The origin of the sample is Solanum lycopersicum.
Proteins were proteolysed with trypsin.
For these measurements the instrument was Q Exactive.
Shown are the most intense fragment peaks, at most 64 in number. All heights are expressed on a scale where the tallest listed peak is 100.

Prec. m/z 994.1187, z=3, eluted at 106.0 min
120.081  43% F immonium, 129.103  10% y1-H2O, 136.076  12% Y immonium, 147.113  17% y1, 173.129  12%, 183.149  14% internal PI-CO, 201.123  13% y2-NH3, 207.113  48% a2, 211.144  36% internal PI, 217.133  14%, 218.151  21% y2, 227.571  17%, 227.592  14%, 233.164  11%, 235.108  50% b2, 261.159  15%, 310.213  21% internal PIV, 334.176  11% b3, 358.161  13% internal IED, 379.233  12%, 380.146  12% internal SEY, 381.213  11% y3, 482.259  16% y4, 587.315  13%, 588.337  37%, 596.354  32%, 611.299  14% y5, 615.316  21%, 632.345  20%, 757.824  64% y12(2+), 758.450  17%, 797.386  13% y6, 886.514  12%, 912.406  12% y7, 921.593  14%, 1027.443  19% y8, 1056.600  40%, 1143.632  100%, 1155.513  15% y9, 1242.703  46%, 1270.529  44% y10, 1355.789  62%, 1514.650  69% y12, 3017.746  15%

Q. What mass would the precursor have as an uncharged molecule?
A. Computed: 2979.334 Da. Method: (m/z − 1.00728) × 3.

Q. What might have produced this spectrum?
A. SFVSEYPIVSIEDPFDQDDWETYAK (0.99)
Another precursor seems to contribute: LFASNVLVSGIQGLGAEIAK [z=2] - 261.159 (b2); 588.337 (y6); 632.345 (b6); 1056.600 (y11); 1143.632 (y12); 1242.703 (y13); 1355.789 (y14)